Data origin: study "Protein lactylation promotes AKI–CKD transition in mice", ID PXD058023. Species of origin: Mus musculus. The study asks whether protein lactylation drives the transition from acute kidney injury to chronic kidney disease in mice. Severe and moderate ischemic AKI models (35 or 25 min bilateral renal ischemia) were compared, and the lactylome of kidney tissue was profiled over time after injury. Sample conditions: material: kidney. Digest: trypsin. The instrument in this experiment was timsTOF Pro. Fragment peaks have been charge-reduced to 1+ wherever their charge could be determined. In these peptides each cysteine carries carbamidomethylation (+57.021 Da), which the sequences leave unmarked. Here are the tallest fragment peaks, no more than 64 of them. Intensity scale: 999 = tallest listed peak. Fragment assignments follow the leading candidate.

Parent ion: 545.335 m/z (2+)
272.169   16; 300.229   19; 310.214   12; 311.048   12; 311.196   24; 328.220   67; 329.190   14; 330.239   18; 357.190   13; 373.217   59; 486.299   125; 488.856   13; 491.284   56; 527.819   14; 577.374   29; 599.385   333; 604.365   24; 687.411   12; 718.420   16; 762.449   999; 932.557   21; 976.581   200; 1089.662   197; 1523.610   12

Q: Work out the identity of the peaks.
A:
ion	m/z
y2	272.169
a2	300.229
b2-H2O	310.214
b2-NH3	311.196
b2	328.220
y3	373.217
y4	486.299
b3	491.284
y5	599.385
b4	604.365
y6	762.449
y7	976.581
p	1089.662

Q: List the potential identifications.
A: IK(+86.04)YLITPR
Est. probability: 0.90

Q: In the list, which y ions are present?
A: y2, y3, y4, y5, y6 and y7.

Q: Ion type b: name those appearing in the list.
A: b2, b3 and b4.

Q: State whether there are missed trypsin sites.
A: No.